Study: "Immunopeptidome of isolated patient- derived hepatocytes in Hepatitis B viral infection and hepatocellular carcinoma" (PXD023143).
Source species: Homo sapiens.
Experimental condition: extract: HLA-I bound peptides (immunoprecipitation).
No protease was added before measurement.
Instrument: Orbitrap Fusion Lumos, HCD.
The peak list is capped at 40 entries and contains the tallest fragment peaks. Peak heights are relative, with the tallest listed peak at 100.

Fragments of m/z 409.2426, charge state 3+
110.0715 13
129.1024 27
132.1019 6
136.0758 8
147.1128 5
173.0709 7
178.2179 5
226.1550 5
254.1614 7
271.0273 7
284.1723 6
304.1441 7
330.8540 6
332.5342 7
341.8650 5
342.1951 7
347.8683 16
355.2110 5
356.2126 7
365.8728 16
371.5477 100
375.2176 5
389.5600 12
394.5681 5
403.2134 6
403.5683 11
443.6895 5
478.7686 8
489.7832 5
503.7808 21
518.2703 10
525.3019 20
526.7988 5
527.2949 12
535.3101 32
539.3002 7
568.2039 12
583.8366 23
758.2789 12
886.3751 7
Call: RPTLRERNAL (highly likely)
Matched intensity: 19%
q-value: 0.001
Protein: BTB/POZ domain-containing protein 6 (BTBD6, Q96KE9)
Taxon: Homo sapiens
Measured neutral mass: 1224.706 Da
Stretches of unproven order: L4-A9
Annotated peaks: y9^2 (535.3101) | b8-17^2 (503.7808) | prec-17^3 (403.5683) | b9-17^2 (539.3002) | b2 (254.1614) | y1 (132.1019) | y9-17^2 (526.7988) | b3 (355.2110)